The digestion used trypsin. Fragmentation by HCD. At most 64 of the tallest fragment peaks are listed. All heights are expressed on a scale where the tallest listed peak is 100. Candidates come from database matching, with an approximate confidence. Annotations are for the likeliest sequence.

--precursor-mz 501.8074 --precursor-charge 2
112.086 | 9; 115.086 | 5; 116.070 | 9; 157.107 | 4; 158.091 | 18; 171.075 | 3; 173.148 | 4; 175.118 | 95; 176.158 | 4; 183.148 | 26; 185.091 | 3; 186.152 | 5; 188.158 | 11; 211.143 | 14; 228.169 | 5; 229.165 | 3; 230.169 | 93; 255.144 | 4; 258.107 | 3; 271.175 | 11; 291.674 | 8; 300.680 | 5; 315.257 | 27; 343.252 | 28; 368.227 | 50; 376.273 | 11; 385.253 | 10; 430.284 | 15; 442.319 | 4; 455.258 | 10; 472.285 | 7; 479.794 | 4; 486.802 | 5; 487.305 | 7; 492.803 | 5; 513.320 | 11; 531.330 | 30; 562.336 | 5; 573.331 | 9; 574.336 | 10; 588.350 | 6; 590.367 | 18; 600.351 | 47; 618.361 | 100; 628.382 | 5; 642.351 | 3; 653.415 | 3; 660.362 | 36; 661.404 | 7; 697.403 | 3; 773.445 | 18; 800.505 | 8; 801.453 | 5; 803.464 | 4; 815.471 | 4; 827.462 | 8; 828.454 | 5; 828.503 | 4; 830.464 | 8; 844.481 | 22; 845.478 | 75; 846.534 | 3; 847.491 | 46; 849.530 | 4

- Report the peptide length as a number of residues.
  The peptide is 7 residues long.

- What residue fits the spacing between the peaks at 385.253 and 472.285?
  Gap 87.032: serine (S), residue mass 87.032.

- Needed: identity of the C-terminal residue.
  Arginine (R).

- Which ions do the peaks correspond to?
  m/z 175.118: y1
m/z 385.253: y3
m/z 472.285: y4
m/z 573.331: y5
m/z 660.362: y6
m/z 343.252: b1
m/z 430.284: b2
m/z 531.330: b3
m/z 618.361: b4
m/z 828.503: b6
m/z 157.107: y1-H2O
m/z 158.091: y1-NH3
m/z 271.175: y2-NH3
m/z 368.227: y3-NH3
m/z 455.258: y4-NH3
m/z 642.351: y6-H2O
m/z 513.320: b3-H2O
m/z 600.351: b4-H2O
m/z 697.403: b5-H2O
m/z 315.257: a1
m/z 590.367: a4
m/z 800.505: a6
m/z 492.803: precursor-H2O++
m/z 183.148: internal PI-CO
m/z 185.091: internal SP
m/z 211.143: internal PI
m/z 112.086: Imm-R-NH3
m/z 230.169: whole tag

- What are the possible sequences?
  (+229.16)-ISTSPIR (strong, 95%)

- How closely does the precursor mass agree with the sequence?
  The theoretical m/z is 501.8109, which gives an error of -7.0 ppm.